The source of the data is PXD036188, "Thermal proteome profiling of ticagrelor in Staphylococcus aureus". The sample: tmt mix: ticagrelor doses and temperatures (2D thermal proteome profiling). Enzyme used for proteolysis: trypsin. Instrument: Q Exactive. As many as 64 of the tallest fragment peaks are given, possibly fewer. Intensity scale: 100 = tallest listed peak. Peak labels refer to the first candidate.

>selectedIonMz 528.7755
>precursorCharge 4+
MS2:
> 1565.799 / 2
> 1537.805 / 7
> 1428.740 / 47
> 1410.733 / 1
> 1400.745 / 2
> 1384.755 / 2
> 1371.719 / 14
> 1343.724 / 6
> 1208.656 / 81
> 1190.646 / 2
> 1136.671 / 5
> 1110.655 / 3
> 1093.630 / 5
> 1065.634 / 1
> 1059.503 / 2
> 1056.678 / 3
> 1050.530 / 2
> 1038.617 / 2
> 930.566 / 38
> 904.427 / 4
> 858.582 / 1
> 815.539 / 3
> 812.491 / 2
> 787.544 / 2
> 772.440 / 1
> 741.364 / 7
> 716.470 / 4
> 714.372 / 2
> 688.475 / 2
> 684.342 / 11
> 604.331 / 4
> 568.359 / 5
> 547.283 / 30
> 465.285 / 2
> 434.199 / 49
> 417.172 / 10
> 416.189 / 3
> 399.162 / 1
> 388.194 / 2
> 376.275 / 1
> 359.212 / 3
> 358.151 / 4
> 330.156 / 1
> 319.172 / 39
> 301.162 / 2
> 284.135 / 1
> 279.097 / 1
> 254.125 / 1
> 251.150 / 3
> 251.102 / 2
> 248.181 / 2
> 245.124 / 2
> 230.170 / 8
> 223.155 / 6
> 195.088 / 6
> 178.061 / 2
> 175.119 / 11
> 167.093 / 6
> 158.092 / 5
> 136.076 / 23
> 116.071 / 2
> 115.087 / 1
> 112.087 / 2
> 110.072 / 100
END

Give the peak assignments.
y1 = 175.12 | y3 = 319.17 | y4 = 434.20 | y5 = 547.28 | y6 = 684.34 | y7 = 741.36 | y8 = 904.43 | b1 = 359.21 | b2 = 716.47 | b3 = 815.54 | b4 = 930.57 | b5 = 1093.63 | b6 = 1208.66 | b7 = 1371.72 | b8 = 1428.74 | b9 = 1565.80 | y1-NH3 = 158.09 | y2-NH3 = 245.12 | y3-H2O = 301.16 | y4-H2O = 416.19 | y4-NH3 = 417.17 | b6-H2O = 1190.65 | b8-H2O = 1410.73 | a2 = 688.48 | a3 = 787.54 | a5 = 1065.63 | a7 = 1343.72 | a8 = 1400.75 | a9 = 1537.81 | internal GH-CO = 167.09 | internal GH = 195.09 | internal HI-CO = 223.16 | internal DY-CO = 251.10 | internal HI = 251.15 | internal DY = 279.10 | internal YGH = 358.15 | Imm-H = 110.07 | Imm-R-NH3 = 112.09 | Imm-Y = 136.08 | tag ion = 230.17

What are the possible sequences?
[TMT6plex]-EK[TMT6plex]VDYDYGHIN[Deamidated]GSR
Est. probability: 99%
Could also be: -